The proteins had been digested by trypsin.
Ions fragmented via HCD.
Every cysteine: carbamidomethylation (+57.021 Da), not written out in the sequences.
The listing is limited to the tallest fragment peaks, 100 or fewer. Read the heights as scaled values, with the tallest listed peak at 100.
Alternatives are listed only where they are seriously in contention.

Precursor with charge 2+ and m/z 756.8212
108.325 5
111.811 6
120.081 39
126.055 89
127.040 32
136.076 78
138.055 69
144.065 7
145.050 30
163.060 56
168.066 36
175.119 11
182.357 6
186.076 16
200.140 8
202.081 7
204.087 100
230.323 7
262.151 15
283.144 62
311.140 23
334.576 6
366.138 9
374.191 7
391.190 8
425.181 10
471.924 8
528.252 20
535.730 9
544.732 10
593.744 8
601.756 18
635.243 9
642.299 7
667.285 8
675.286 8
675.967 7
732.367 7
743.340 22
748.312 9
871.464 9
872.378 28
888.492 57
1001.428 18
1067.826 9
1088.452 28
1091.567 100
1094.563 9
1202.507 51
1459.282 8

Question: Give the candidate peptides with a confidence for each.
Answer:
* YFNSEETNHESR [firm]

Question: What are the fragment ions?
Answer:
- 120.08: imm(F)
- 136.08: imm(Y)
- 175.12: y1
- 262.15: y2
- 283.14: a2
- 311.14: b2
- 391.19: y3
- 425.18: b3
- 528.25: y4
- 535.73: y9-18^2
- 544.73: y9^2
- 601.76: y10^2
- 642.30: y5
- 675.29: y11^2
- 743.34: y6
- 748.31: p-17^2
- 872.38: y7
- 1001.43: y8
- 1088.45: y9
- 1202.51: y10

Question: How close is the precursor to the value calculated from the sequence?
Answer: Error +0.1 ppm vs. calculated m/z 756.8211.

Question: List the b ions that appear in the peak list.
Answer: b2 and b3.